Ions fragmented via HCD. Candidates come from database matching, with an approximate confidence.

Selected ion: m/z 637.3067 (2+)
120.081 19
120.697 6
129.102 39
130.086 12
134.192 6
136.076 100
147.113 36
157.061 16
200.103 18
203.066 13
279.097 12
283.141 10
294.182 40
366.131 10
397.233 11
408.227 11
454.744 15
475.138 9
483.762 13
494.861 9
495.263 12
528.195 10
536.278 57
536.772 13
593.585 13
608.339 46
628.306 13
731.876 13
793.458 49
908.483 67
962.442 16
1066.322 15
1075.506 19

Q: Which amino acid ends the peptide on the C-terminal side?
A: Lysine, symbol K.

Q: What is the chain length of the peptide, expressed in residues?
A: Number of residues: 11.

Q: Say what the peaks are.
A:
ion	m/z
y1 +K	147.113
y2 +F	294.182
y3 +N	408.227
y4 +S	495.263
y5 +L	608.339
y7 +GK	793.458
y7++	397.233
y8 +D	908.483
y8++	454.744
y9++ +Y	536.278
b2 +SD	203.066
b3 +Y	366.131
y1-H2O	129.102
y1-NH3	130.086
precursor-H2O++	628.306
DY internal	279.097
imm(F)	120.081
imm(Y)	136.076

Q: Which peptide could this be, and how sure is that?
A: SDYDGKLSNFK
Confidence: very strong, 99%

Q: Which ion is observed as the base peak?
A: m/z 136.076: imm(Y), the immonium ion of tyrosine.

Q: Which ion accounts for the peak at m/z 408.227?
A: That's y3 at m/z 408.227, in other words the last 3 residues (NFK), charge 1+.

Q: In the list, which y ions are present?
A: y1, y2, y3, y4, y5, y7, y8 and y9.

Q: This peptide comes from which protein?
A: Protein disulfide-isomerase (P4HB, P07237), residues 266 to 276.